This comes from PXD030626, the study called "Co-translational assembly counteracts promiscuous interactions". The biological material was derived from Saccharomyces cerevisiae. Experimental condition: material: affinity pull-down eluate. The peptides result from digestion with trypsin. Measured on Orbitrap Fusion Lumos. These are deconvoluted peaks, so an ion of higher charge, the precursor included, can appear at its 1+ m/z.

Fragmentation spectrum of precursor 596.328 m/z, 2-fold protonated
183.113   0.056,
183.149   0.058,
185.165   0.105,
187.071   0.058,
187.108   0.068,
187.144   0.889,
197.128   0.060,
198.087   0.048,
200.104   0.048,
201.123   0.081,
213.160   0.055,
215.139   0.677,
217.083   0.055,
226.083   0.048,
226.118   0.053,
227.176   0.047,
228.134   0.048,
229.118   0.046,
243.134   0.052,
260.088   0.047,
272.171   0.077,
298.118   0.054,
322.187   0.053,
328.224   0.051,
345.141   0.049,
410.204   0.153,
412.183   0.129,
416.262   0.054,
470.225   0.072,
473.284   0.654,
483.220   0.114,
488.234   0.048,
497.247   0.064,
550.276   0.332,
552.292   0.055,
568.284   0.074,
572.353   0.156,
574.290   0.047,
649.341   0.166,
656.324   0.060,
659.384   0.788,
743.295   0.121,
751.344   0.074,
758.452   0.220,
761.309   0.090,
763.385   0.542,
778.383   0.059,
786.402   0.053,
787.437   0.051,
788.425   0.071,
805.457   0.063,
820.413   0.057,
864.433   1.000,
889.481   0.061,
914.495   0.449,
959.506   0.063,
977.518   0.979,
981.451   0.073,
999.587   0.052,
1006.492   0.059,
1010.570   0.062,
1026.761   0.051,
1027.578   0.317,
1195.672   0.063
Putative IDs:
#1 TLLTNVNNFR, probability 99%
Modified residues: none
Calculated monoisotopic mass: 1190.6408 Da
Matched intensity: 46%
Bonds covered: 6 of 9
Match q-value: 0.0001
Species: Saccharomyces cerevisiae
Order taken from the database: T1-L2, F9-R10
Peak labels: 322.187 [y2], 550.276 [y4], 649.341 [y5], 763.385 [y6], 864.433 [y7], 977.518 [y8], 215.139 [b2], 328.224 [b3], 959.506 [y8-18], 197.128 [b2-18], 187.144 [a2], 227.176 [LL internal]